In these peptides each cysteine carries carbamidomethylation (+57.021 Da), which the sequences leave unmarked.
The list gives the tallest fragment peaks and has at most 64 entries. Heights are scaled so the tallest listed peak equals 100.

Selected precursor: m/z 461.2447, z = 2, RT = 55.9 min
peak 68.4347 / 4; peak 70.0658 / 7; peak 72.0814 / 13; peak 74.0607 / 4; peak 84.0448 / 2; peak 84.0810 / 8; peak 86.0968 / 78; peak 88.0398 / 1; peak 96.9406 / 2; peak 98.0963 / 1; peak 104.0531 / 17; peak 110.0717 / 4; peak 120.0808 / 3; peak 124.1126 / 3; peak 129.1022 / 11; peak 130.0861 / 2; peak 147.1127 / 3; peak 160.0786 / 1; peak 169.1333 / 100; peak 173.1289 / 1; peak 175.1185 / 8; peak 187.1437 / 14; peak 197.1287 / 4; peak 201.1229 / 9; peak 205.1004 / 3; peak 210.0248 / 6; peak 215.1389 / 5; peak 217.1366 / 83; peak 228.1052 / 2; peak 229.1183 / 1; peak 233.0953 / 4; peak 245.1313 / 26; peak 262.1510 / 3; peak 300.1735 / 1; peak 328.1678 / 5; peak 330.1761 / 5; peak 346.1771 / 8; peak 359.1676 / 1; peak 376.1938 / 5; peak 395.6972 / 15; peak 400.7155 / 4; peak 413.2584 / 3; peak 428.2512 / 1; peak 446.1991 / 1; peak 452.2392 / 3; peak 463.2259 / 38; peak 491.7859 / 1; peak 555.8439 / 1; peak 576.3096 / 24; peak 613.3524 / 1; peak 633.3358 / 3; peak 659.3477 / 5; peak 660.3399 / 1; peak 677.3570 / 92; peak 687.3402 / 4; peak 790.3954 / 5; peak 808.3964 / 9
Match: LMTLSNSR (prob. 99%)
Theoretical neutral mass: 920.4750 Da | Precursor error: -0.1 ppm | Share of listed intensity explained: 70% | Cleavages seen: 7 of 7 | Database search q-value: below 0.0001 | Precursor neutral mass: 920.475 Da
Identified fragments: 74.0607 immonium T, 86.0968 immonium L/I, 104.0531 immonium M, 173.1289 int LS-CO, 175.1185 y1, 187.1437 int TL-CO, 197.1287 int TL-H2O, 201.1229 int LS, 205.1004 int MT-CO, 215.1389 int TL, 217.1366 a2, 233.0953 int MT, 245.1313 b2, 262.1510 y2, 328.1678 b3-H2O, 330.1761 y6-H2O++, 346.1771 b3, 359.1676 y3-NH3, 376.1938 y3, 395.6972 y7-H2O++, 446.1991 y4-NH3, 452.2392 parent-H2O++, 463.2259 y4, 576.3096 y5, 659.3477 y6-H2O, 660.3399 b6, 677.3570 y6, 808.3964 y7

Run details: The origin of the sample is Drosophila melanogaster. Recorded for this sample: material: whole larvae lysate; extract: anti-Myc immunoprecipitation. The peptides result from digestion with trypsin. MS/MS acquired on Q Exactive.